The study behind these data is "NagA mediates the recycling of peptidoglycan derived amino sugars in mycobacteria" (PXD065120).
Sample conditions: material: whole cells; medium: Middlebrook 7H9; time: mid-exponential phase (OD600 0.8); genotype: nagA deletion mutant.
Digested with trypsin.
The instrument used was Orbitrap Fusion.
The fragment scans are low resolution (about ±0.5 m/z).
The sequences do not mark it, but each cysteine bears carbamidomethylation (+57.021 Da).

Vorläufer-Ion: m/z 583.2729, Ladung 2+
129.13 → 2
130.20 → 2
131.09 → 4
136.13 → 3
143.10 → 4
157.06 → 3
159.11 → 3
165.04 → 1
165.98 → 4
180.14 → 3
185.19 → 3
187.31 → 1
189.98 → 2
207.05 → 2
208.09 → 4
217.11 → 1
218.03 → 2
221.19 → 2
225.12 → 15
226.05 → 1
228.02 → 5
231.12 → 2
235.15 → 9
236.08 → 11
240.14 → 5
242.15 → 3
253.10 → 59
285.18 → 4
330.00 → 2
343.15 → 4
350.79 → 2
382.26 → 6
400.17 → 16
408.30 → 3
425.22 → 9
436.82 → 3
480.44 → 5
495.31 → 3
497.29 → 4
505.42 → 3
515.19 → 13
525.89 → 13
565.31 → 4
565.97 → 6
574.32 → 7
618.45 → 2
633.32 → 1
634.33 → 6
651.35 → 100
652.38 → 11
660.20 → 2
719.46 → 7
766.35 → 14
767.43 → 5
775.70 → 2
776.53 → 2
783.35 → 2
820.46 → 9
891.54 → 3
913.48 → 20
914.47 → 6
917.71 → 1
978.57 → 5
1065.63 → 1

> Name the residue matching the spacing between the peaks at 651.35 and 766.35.
The residue matching the gap of 115.00 is aspartate (D), residue mass 115.03.

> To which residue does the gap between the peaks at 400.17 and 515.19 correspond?
They sit 115.02 apart, and that matches aspartate (D) (residue mass 115.03).

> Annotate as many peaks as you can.
y3 +HLR: 425.22
y5 +PE: 651.35
y6 +D: 766.35
y7 +F: 913.48
y8++ +H: 525.89
b2 +DH: 253.10
b3 +F: 400.17
b4 +D: 515.19
y1-H2O: 157.06
y3-NH3: 408.30
y5-H2O: 633.32
y5-NH3: 634.33
b2-H2O: 235.15
b2-NH3: 236.08
b3-H2O: 382.26
b4-H2O: 497.29
a2: 225.12
parent-H2O++: 574.32
y5 13C: 652.38
y6 13C: 767.43
y7 13C: 914.47

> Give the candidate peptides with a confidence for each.
DHFDPEHLR
Chance of being right: 99%

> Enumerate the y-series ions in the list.
y3, y5, y6, y7 and y8.

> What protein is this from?
Putative Rieske 2Fe-2S iron-sulfur protein MSMEG_6410/MSMEI_6242 (MSMEG_6410, A0R635), residues 62 to 70.

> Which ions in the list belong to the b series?
b2, b3 and b4.